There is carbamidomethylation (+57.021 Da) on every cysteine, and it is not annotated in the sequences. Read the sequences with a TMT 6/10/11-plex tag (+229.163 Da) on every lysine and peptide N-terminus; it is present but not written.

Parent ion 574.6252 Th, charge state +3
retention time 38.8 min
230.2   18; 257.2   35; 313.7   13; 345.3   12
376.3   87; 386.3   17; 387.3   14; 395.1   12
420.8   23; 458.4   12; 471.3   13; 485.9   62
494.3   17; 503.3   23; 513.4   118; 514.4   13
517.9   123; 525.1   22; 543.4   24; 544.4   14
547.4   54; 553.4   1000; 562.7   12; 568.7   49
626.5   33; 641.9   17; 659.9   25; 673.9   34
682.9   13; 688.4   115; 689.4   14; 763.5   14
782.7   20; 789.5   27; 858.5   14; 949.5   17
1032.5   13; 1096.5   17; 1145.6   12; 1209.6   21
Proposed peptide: DLDDTCM[+15.9949]LHK 0.99
Formula: C66[13C]8H122N16[15N]2O24S2
Precursor mass error: +0.5 ppm
Share of listed intensity explained: 33%
Protein match: Histone-lysine N-methyltransferase SETD2 (SETD2, Q9BYW2)
Protein's organism: Homo sapiens
Neutral mass: 1720.854 Da
Residues whose order the peaks leave open: L2-D4
Fragment ions: y1 (376.3), y2 (513.4), y2 2+ (257.2), y3 (626.5), y6 2+ (517.9), b1 (345.3), b4 (688.4), b5 (789.5), b6 (949.5), b7 (1096.5), b8 (1209.6), b9 2+ (673.9), precursor-H2O 3+ (568.7), y2 13C (514.4), b4 13C (689.4)

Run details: Species: Homo sapiens. Digest: trypsin. Acquisition details: instrument Orbitrap Fusion Lumos, fragmentation CID. Fragment tolerance: 0.5 m/z.